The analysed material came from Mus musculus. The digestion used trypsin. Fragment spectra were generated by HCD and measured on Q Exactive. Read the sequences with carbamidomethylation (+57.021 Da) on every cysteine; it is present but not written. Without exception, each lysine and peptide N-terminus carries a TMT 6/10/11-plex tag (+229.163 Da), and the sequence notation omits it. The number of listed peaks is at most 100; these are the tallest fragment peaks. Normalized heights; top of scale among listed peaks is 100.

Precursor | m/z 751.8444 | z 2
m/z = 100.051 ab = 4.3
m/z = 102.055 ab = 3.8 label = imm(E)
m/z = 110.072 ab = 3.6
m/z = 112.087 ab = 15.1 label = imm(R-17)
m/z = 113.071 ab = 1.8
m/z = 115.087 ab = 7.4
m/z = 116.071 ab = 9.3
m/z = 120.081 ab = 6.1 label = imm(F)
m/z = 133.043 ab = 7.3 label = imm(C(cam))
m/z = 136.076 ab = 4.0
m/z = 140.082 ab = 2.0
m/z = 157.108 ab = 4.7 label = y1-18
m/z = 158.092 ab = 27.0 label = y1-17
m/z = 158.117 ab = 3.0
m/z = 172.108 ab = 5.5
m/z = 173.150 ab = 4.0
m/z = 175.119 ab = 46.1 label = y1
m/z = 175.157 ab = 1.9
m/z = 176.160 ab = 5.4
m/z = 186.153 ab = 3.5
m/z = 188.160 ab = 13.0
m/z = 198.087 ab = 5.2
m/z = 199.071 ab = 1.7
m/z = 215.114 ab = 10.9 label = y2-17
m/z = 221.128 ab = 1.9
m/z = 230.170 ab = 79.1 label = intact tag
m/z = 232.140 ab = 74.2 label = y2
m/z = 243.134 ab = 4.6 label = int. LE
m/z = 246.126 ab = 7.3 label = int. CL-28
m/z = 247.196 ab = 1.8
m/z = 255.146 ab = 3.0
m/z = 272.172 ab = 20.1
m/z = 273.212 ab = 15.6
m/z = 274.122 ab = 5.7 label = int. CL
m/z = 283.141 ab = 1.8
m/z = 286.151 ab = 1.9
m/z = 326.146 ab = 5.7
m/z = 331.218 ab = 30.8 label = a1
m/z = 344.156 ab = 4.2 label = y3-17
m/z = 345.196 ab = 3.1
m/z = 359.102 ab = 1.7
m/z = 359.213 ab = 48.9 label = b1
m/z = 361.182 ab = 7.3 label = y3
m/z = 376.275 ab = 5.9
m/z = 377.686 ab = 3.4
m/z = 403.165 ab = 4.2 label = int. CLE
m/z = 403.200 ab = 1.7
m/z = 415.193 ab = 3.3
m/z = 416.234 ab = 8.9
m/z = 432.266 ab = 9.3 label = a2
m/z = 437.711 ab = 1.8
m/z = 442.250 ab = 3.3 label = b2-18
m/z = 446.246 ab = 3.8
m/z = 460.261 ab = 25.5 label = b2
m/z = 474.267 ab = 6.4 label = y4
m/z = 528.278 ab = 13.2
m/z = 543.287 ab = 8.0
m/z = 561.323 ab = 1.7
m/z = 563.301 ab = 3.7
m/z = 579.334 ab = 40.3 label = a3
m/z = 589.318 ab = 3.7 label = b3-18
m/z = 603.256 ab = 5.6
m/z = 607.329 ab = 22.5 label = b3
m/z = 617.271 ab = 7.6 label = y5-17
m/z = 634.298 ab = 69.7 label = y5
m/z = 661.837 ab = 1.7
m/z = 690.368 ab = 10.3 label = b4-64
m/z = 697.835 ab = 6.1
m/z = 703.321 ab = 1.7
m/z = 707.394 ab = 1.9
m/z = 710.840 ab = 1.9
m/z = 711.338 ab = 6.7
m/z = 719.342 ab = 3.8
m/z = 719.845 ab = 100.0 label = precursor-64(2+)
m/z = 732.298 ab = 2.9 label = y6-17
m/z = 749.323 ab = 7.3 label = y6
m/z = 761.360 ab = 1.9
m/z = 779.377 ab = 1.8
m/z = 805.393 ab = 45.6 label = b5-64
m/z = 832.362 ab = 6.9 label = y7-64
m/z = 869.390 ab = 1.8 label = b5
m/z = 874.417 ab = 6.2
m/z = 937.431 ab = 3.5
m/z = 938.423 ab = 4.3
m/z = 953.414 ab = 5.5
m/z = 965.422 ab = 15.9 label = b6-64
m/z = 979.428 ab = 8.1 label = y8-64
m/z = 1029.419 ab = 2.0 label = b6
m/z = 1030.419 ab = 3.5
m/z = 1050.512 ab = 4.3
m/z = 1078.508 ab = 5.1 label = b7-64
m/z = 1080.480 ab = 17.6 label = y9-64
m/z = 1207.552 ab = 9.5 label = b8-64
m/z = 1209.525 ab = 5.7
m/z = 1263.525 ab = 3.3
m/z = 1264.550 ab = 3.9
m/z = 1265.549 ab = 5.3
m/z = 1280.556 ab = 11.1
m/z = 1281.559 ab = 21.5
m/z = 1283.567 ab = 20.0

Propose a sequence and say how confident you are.
ETFM(+15.99)DCLEGR (firm)

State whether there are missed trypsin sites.
None were missed.

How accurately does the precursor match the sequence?
Expected m/z 751.8445; deviation -0.1 ppm.

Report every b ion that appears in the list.
b1, b2, b3, b5 and b6.

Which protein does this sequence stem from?
Prothrombin (F2, P19221), residues 99 to 108.